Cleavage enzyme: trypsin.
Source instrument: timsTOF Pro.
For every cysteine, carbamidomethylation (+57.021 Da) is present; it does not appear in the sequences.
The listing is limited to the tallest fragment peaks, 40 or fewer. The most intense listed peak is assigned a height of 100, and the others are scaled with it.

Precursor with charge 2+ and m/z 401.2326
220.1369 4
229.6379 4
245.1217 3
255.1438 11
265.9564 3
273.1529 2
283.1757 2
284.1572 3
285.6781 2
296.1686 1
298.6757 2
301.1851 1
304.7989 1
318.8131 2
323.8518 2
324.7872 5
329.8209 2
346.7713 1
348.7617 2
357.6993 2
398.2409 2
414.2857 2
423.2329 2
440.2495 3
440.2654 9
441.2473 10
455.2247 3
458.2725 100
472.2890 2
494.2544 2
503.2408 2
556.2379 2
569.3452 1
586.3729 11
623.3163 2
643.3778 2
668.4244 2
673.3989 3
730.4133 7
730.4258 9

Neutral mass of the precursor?
Take the m/z, subtract 1.00728, multiply what remains by 2, and you get 800.451 Da.

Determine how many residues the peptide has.
8 residues.

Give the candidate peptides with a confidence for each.
  AGSKPVSR 99%

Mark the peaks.
229.6379 (y4 2+); 245.1217 (y2-NH3); 423.2329 (b5-H2O); 440.2654 (y4-H2O); 441.2473 (b5); 458.2725 (y4); 569.3452 (y5-NH3); 586.3729 (y5); 673.3989 (y6); 730.4258 (y7)

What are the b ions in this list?
b5.